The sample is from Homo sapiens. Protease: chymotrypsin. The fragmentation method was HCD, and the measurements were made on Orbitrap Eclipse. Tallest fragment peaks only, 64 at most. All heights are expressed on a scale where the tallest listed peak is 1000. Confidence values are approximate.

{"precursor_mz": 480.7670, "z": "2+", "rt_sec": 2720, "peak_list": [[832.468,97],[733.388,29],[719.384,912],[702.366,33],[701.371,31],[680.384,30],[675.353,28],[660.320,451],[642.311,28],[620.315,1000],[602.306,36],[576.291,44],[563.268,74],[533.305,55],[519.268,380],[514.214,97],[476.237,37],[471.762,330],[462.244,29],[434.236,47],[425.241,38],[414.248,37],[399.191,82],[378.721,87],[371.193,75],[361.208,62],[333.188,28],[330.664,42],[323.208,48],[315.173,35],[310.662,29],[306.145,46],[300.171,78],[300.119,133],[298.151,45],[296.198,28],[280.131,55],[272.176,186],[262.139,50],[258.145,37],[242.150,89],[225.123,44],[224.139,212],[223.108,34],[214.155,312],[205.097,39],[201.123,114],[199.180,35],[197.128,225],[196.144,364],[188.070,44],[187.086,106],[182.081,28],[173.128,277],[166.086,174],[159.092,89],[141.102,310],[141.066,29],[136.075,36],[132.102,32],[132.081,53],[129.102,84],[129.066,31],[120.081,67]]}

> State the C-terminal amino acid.
Tryptophan, written W.

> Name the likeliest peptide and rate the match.
QLVTGRTW
Posterior probability: 99%

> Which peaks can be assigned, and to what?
{"205.097": "y1", "306.145": "y2", "462.244": "y3", "519.268": "y4", "620.315": "y5", "310.662": "y5^2", "719.384": "y6", "832.468": "y7", "242.150": "b2", "378.721": "b7^2", "187.086": "y1-18", "602.306": "y5-18", "701.371": "y6-18", "224.139": "b2-18", "225.123": "b2-17", "323.208": "b3-18", "425.241": "b4-17", "214.155": "a2", "471.762": "p-18^2", "173.128": "internal VT-28", "201.123": "internal VT", "258.145": "internal VTG", "414.248": "internal VTGR", "159.092": "imm. W"}

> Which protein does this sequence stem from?
Alcohol dehydrogenase class-3 (ADH5, P11766), residues 307 to 314.